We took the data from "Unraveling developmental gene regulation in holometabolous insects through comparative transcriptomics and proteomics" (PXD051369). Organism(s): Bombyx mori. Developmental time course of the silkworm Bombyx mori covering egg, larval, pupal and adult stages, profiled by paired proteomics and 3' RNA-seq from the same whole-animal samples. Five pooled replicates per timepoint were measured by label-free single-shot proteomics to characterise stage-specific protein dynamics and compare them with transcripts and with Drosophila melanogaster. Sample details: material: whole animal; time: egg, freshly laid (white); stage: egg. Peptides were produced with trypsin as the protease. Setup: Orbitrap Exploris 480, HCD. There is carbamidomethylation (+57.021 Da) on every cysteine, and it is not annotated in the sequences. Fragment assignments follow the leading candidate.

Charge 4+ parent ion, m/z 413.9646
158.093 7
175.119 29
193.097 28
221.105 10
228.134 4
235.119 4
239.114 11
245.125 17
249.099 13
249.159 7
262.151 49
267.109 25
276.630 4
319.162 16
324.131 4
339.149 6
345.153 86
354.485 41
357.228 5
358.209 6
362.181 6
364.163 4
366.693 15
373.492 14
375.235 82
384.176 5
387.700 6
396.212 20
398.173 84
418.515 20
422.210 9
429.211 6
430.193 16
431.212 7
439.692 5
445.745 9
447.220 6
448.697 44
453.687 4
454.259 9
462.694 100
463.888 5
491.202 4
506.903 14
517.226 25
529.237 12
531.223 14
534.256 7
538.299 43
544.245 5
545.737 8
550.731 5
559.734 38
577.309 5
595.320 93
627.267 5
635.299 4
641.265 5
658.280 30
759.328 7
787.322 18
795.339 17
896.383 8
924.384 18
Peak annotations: 319.162 y3, 447.220 y4, 534.256 y5, 635.299 y6, 396.212 b7++, 445.745 b8++, 429.211 y4-H2O, 430.193 y4-NH3, 517.226 y5-NH3, 387.700 b7-NH3++
Proposed peptide: NSKPHVQVQTSQGDK - fairly confident
Molecular formula: C68H113N23O25 | Backbone bonds with an ion: 6 of 14 | Order not fixed by the main ion series: N1-Q7, G13-K15